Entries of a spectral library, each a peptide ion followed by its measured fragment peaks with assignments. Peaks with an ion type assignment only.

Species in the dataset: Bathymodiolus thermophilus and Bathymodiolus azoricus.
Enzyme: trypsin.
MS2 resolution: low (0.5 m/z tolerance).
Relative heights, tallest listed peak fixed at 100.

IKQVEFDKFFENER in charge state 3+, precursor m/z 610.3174
485.3	19	y7++
547.4	13	y4
568.3	22	b9++
572.8	25	y13+++
680.9	13	y10++
694.3	29	y5
706.6	13	b11++
730.6	61	y11++
794.4	100	y12++
827.8	14	b13++
841.4	12	y6
Certainty: 0.90

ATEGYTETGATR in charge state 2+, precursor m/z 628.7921
276.3	4	y2
404.3	11	y4
504.3	8	b5-H2O
505.3	18	y5
522.3	9	b5
542.8	11	y10++
593.4	3	y11++
605.3	14	b6-H2O
606.4	4	b6-H2O M+1
616.4	7	y6-H2O
620.0	100	parent-H2O++
734.3	3	b7-H2O
735.4	35	y7
736.5	6	y7 M+1
752.4	4	b7
835.4	3	b8-H2O
853.4	4	b8
898.5	9	y8
955.4	18	y9
956.5	5	y9 M+1
963.5	4	b10-H2O
981.4	3	b10
1084.5	6	y10
Certainty: 0.99

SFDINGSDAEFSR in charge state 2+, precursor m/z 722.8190
235.3	13	b2
262.2	13	y2
409.3	30	y3
538.3	12	y4
606.2	74	y11++ or a6
609.4	29	y5
634.3	11	b6
713.7	100	parent-H2O++
811.4	33	y7
812.3	14	y7 M+1
868.4	28	y8
869.4	13	y8 M+1
965.5	14	y9-NH3
1210.6	21	y11
Certainty: 0.99

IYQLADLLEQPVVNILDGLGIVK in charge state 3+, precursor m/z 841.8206
359.4	19	y3
416.4	43	y4
586.4	19	y6
589.4	19	b5
669.1	77	y13++
701.5	64	y7
733.2	100	y14++
788.9	18	y15-NH3++ or y15-H2O++
797.6	64	y15++
814.6	72	y8
817.4	51	b7
855.5	25	b15++
910.8	30	y17++
912.2	38	b16++
930.4	67	b8
931.6	34	b8 M+1
968.2	34	y18++
998.1	19	b18++
1041.5	40	y10
1054.7	53	b19++
1059.5	77	b9
1060.6	21	b9 M+1
1083.1	37	b20++
1139.8	43	b21++
1189.3	57	b22++
1336.7	25	y13
Certainty: 0.99